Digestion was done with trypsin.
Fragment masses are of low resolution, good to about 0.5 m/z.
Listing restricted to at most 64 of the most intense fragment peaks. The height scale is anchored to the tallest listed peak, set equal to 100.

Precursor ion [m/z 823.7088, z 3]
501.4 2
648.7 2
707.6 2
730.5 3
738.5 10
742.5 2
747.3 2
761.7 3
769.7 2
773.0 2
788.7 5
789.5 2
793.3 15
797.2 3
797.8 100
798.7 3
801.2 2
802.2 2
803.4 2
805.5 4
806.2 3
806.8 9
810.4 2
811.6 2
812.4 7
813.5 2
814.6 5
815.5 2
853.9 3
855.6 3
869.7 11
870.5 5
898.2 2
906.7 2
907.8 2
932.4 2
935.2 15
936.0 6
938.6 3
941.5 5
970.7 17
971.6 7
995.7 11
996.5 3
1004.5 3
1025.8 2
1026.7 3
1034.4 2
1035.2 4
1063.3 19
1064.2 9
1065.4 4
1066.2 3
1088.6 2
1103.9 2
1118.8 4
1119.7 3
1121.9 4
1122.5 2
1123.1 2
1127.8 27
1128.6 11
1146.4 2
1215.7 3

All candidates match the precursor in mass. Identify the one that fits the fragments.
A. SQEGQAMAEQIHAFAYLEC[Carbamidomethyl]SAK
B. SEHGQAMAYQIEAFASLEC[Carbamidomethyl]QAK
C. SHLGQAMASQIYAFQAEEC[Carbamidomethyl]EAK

Choose A, SQEGQAMAEQIHAFAYLEC[Carbamidomethyl]SAK. How many b and y ions does each candidate match? 15 for A, 3 for B and 3 for C.

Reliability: almost certain, 99%
Interpreted peaks: 803.4: b8+; 869.7: y15++; 935.2: y16++; 938.6: b17++; 941.5: y8+; 970.7: y17++; 1063.3: y19++; 1088.6: y9+; 1127.8: y20++